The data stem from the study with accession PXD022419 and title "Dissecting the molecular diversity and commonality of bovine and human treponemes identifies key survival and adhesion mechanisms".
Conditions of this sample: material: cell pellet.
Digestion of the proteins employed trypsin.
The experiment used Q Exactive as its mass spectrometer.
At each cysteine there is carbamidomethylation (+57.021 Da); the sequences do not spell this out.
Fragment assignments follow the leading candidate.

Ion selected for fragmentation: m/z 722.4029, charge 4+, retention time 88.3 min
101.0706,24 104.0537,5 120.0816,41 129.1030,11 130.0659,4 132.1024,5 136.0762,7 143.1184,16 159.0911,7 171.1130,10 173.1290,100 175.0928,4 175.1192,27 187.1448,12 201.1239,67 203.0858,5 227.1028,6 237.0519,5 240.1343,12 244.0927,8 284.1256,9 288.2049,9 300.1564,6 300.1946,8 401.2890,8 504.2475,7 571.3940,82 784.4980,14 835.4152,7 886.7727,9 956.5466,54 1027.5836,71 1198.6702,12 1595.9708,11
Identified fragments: 101.0706 (Q immonium); 104.0537 (M immonium); 120.0816 (F immonium); 143.1184 (internal GI-CO); 171.1130 (internal GI); 173.1290 (a_2+); 175.1192 (y_1+); 201.1239 (b_2+); 244.0927 (internal DQ); 288.2049 (y_2+); 300.1564 (internal GIE); 300.1946 (b_3+); 401.2890 (y_3+); 571.3940 (y_5+); 784.4980 (y_7+); 956.5466 (y_9+); 1027.5836 (y_10+)
Call: TVVTGIEMFNKLLDQGIAGDNVGLLLR, probability 90%
PTMs: none
Calculated mass: 2885.5685 Da
Matched intensity: 81%
Bond coverage: 9 of 26
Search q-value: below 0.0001
Source protein: Elongation factor Tu (tufA, A0A0B7GXP9)
Observed mass: 2885.582 Da